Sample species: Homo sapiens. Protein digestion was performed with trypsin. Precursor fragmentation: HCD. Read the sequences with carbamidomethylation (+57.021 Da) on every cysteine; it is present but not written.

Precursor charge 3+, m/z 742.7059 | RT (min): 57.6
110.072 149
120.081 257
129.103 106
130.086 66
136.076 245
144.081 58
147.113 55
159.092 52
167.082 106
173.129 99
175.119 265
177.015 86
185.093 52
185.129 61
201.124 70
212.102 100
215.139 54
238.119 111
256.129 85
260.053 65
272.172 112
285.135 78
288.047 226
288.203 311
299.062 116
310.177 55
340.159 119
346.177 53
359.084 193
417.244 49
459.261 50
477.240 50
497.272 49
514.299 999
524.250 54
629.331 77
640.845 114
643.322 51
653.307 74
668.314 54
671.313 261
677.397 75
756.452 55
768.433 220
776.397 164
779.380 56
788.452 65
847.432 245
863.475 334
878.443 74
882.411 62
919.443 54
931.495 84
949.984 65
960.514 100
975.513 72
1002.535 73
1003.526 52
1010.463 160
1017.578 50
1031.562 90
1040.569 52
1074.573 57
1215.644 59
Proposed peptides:
1. TVEHGFPNQPSALAFDPELR at M+1 | 90%
Chemical formula: C100H149N27O31 | Theoretical neutral mass: 2224.0913 Da | Explained intensity: 56% | Neutral mass: 2225.096 Da (M+1 peak) | Order not fixed by the main ion series: T1-V2, E3-G5, P7-N8, P10-S11
Fragment ions:
110.072 149 imm. H
120.081 257 imm. F
129.103 106 ?
130.086 66 ?
136.076 245 ?
144.081 58 ?
147.113 55 ?
159.092 52 ?
167.082 106 int(PS-H2O)
173.129 99 a2
175.119 265 y1
177.015 86 ?
185.093 52 int(PS)
185.129 61 int(AL)
201.124 70 b2
212.102 100 int(PN)
215.139 54 ?
238.119 111 int(PSA-H2O)
256.129 85 int(PSA)
260.053 65 ?
272.172 112 ?
285.135 78 ?
288.047 226 ?
288.203 311 y2
299.062 116 ?
310.177 55 ?
340.159 119 int(PNQ)
346.177 53 ?
359.084 193 ?
417.244 49 y3
459.261 50 ?
477.240 50 ?
497.272 49 y4-NH3
514.299 999 y4
524.250 54 b5
629.331 77 y5
640.845 114 ?
643.322 51 a6
653.307 74 b6-H2O
668.314 54 ?
671.313 261 b6
677.397 75 ?
756.452 55 ?
768.433 220 ?
776.397 164 y6
779.380 56 ?
788.452 65 ?
847.432 245 y7
863.475 334 ?
878.443 74 ?
882.411 62 b8
919.443 54 ?
931.495 84 ?
949.984 65 ?
960.514 100 y8
975.513 72 ?
1002.535 73 ?
1003.526 52 ?
1010.463 160 b9
1017.578 50 ?
1031.562 90 y9
1040.569 52 ?
1074.573 57 ?
1215.644 59 y11